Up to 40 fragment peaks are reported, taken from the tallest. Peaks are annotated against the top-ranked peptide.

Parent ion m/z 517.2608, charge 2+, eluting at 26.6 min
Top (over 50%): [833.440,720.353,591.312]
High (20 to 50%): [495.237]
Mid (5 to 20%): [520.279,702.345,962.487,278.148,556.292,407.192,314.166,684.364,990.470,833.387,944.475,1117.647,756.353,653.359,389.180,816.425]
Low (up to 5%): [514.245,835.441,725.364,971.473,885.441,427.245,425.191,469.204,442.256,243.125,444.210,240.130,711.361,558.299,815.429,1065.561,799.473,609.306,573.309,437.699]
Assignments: y(2)+ = 278.148 | y(3)+ = 407.192 | y(4)+ = 520.279 | y(5)+ = 591.312 | y(6)+ = 720.353 | y(7)+ = 833.440 | y(8)+ = 962.487 | b(3)+ = 314.166 | b(5)+ = 514.245 | b(7)+ = 756.353 | y(3)-H2O+ = 389.180 | y(5)-H2O+ = 573.309 | y(6)-H2O+ = 702.345 | y(7)-H2O+ = 815.429 | y(7)-NH3+ = 816.425 | y(8)-H2O+ = 944.475 | b(4)-H2O+ = 425.191 | b(6)-H2O+ = 609.306 | IEAL internal = 427.245 | ALEK internal = 442.256
Proposed sequence: AEIEALEKM
Match probability: 99%
PTMs: none; Elemental formula: C44H76N10O16S; Error: -8.8 ppm; Bonds covered: 7 of 8; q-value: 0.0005; Protein match: Serine/threonine-protein kinase RIO3 (RIOK3, O14730); Position in protein: 483-491; Taxon: Homo sapiens; Precursor neutral mass: 1032.507 Da

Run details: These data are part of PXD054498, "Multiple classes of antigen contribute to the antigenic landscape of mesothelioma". The sample was sourced from Homo sapiens. The peptides were analyzed without enzymatic digestion. Spectra from Bruker Daltonics timsTOF series.